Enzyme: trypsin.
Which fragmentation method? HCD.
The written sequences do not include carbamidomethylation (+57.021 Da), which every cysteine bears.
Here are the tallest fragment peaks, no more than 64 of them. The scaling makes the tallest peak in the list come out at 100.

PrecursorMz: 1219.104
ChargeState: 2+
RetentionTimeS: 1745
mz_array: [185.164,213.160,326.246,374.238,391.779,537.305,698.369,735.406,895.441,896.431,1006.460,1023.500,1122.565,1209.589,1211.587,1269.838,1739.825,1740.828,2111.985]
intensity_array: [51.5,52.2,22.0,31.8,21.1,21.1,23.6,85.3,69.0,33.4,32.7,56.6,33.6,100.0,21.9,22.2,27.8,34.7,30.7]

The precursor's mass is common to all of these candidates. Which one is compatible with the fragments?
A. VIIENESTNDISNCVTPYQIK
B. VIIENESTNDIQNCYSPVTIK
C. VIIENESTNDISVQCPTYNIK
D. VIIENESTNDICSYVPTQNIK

Answer: C
Series b and y, matched ions: 7 for A, 6 for B, 12 for C and 7 for D.

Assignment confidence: confident
Marked peaks: 185.164 a2 | 213.160 b2 | 326.246 b3 | 374.238 y3 | 537.305 y4 | 698.369 b6 | 735.406 y6 | 895.441 y7 | 1006.460 y8-NH3 | 1023.500 y8 | 1122.565 y9 | 1209.589 y10 | 1211.587 b11-NH3 | 1739.825 y15 | 1740.828 y15 13C | 2111.985 y18